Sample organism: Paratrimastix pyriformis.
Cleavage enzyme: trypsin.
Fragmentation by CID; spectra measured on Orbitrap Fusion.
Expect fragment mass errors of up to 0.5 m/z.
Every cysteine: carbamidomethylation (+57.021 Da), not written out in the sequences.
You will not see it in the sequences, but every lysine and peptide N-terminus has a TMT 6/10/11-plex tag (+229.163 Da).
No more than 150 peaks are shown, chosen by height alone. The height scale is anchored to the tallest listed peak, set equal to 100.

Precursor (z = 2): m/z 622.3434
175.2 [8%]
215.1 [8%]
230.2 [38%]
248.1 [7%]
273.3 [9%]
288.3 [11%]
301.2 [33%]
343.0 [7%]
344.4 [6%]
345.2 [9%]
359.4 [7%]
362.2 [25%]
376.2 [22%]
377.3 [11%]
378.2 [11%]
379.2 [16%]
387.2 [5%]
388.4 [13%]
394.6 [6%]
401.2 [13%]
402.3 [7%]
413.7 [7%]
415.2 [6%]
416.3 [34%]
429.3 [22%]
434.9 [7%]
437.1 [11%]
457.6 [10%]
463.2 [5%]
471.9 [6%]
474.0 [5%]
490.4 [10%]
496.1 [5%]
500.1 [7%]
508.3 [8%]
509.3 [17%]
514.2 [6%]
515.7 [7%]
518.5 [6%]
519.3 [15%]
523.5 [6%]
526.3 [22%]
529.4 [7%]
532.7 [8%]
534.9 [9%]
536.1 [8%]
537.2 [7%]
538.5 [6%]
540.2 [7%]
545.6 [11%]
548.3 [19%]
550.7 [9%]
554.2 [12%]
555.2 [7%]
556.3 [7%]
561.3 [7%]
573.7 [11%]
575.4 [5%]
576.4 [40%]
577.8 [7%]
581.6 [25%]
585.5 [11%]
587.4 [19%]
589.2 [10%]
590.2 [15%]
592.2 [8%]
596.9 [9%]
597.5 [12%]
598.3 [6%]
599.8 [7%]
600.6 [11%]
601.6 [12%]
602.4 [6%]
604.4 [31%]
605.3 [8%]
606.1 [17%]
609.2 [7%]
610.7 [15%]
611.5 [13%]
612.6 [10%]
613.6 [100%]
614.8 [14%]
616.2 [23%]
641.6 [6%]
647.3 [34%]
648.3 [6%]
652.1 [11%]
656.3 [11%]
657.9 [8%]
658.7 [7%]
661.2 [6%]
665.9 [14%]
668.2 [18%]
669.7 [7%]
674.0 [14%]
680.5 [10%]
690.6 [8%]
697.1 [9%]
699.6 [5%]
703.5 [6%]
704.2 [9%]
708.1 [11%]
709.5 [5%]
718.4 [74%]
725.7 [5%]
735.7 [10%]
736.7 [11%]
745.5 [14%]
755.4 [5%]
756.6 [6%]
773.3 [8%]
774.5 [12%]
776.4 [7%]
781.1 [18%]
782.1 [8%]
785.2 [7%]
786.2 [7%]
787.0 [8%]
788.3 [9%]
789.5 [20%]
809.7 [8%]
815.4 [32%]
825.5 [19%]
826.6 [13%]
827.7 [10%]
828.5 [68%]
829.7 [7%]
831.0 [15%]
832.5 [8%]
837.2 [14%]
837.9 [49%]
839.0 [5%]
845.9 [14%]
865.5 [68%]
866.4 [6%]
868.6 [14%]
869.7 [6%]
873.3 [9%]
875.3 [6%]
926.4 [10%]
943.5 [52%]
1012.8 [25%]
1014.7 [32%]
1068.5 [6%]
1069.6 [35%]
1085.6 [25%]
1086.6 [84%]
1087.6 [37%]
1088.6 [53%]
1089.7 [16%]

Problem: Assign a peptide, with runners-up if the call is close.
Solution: AQFAAFFGR
Probability: 0.99

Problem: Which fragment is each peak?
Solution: 175.2 = y1; 215.1 = y2-NH3; 301.2 = b1; 362.2 = y3-NH3; 379.2 = y3; 401.2 = a2; 429.3 = b2; 508.3 = y4-H2O; 526.3 = y4; 548.3 = a3; 576.4 = b3; 613.6 = precursor-H2O^2; 647.3 = b4; 648.3 = b4 M+1; 718.4 = b5; 815.4 = y7; 865.5 = b6; 866.4 = b6 M+1; 926.4 = y8-NH3; 943.5 = y8; 1069.6 = b8

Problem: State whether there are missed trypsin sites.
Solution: Count: 0.

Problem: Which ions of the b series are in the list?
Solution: b1, b2, b3, b4, b5, b6 and b8.